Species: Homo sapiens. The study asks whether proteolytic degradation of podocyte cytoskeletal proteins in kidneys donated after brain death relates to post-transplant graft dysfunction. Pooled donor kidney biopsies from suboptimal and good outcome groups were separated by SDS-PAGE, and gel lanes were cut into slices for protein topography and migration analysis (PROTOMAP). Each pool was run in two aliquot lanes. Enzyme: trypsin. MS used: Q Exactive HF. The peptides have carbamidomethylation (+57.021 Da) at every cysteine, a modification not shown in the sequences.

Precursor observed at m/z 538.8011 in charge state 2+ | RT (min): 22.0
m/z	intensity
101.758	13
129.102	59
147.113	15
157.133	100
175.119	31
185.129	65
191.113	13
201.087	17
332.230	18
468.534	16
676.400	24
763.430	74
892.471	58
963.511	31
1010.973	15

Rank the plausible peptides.
#1 LAESGSSLGKK, probability 99%

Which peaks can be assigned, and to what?
157.133 a2 | 763.430 y8 | 185.129 b2 | 129.102 y1-H2O | 892.471 y9 | 963.511 y10 | 676.400 y7 | 332.230 y3 | 201.087 internal AE | 147.113 y1

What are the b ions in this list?
b2.